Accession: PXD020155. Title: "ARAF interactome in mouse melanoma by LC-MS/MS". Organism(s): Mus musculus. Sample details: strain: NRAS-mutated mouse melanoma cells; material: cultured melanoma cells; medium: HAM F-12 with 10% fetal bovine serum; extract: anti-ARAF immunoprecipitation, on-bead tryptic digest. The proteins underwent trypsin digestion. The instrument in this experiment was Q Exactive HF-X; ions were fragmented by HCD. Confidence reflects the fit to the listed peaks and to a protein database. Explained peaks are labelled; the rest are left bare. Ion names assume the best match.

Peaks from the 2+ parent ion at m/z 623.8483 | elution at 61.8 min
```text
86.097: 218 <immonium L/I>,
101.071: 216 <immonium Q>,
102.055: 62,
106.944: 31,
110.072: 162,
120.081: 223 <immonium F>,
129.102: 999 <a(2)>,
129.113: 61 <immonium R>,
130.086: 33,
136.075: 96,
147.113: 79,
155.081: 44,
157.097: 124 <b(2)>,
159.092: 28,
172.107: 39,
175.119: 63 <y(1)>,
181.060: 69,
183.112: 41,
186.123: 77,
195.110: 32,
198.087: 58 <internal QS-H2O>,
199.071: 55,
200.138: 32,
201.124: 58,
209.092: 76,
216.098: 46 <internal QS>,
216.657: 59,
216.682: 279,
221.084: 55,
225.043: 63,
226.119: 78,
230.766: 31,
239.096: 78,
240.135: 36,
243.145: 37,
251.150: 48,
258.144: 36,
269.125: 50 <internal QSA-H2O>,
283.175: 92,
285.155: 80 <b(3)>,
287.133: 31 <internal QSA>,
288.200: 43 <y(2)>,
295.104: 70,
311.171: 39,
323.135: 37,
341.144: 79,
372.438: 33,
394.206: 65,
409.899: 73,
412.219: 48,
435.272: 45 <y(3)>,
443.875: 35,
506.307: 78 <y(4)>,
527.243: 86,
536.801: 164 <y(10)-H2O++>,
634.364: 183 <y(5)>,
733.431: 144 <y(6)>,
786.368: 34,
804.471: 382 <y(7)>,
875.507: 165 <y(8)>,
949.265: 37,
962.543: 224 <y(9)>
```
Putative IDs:
* GVQSAAVQAFLR | near certain
Bond coverage: 10 of 11
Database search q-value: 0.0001
Source protein: Protein SPT2 homolog (Spty2d1, Q68FG3)
Position in protein: 38-49
Organism: Mus musculus
Observed mass: 1245.682 Da
Residues the ladder does not order: G1-V2